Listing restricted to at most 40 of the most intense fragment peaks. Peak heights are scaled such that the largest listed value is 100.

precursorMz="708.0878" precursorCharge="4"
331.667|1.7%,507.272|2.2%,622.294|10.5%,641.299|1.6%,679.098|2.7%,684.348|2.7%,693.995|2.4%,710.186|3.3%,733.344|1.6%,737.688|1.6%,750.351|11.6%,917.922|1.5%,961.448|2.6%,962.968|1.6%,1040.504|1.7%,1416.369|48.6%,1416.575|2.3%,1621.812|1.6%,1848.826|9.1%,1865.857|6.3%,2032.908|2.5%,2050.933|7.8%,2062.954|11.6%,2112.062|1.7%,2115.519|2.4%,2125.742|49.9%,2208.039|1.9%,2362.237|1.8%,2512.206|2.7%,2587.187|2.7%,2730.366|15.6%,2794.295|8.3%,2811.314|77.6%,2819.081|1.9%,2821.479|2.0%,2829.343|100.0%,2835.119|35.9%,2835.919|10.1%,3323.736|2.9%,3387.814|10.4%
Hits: {"QLTEHAVEGDC(cam)DFHILK(hib)QDGQFR": 0.40}
Peak labels:
331.667|1.7% (b6-H2O++),507.272|2.2% (y4+),622.294|10.5% (y5+),641.299|1.6% (y15+++),679.098|2.7% (none),684.348|2.7% (none),693.995|2.4% (b17+++),710.186|3.3% (none),733.344|1.6% (none),737.688|1.6% (none),750.351|11.6% (y6+),917.922|1.5% (none),961.448|2.6% (y15++),962.968|1.6% (none),1040.504|1.7% (b17++),1416.369|48.6% (none),1416.575|2.3% (none),1621.812|1.6% (none),1848.826|9.1% (b16-NH3+),1865.857|6.3% (b16+),2032.908|2.5% (y16-H2O+),2050.933|7.8% (y16+),2062.954|11.6% (b17-NH3+),2112.062|1.7% (none),2115.519|2.4% (none),2125.742|49.9% (none),2208.039|1.9% (b18+),2362.237|1.8% (none),2512.206|2.7% (none),2587.187|2.7% (none),2730.366|15.6% (none),2794.295|8.3% (none),2811.314|77.6% (none),2819.081|1.9% (none),2821.479|2.0% (none),2829.343|100.0% (p+),2835.119|35.9% (none),2835.919|10.1% (none),3323.736|2.9% (none),3387.814|10.4% (none)

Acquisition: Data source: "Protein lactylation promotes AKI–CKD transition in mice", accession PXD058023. This one is from Mus musculus. Conditions of this sample: material: kidney. Proteolysis: trypsin. Spectrometer: timsTOF Pro. The software merged each recognised isotope cluster into one peak at charge 1.